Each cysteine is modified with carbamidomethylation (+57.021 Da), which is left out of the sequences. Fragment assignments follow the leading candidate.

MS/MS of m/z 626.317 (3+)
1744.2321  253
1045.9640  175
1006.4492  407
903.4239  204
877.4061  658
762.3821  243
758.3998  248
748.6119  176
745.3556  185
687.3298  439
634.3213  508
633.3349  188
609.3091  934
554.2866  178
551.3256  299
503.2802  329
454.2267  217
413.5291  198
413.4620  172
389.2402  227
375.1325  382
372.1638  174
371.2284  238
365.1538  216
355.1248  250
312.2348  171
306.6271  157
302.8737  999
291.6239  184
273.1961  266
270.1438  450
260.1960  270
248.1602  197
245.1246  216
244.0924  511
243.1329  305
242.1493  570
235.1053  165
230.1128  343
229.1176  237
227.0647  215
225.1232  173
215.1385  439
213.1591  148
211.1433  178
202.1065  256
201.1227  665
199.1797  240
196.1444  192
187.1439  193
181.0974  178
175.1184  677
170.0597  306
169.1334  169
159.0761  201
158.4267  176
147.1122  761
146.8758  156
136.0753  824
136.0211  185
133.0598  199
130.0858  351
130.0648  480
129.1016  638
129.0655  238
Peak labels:
m/z 129.1016: y1-H2O
m/z 130.0858: y1-NH3
m/z 147.1122: y1
m/z 230.1128: internal TGA
m/z 242.1493: internal GAL
m/z 260.1960: y2
m/z 270.1438: b3-H2O
m/z 371.2284: y3-H2O
m/z 375.1325: internal DQM
m/z 389.2402: y3
m/z 503.2802: y4
m/z 634.3213: y5
m/z 745.3556: y6-NH3
m/z 758.3998: b8
m/z 762.3821: y6
m/z 877.4061: y7
m/z 1006.4492: y8
Peptide call: SSIQITGALEDQMNQ(deam)LK (95%)
PTMs: deamidation on Q15 | Formula: C78H133N21O30S | Protein match: Alpha-actinin-2 (Actn2, Q9JI91) | Position in protein: 663-679 | Neutral mass: 1875.929 Da | Order taken from the database: S1-A8

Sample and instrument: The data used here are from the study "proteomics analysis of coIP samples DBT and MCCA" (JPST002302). organism=Mus musculus. Conditions of this sample: genotype: wild type; treatment: IgG control pull-down. Protease used: trypsin. The instrument in this experiment was Q Exactive; ions were fragmented by HCD.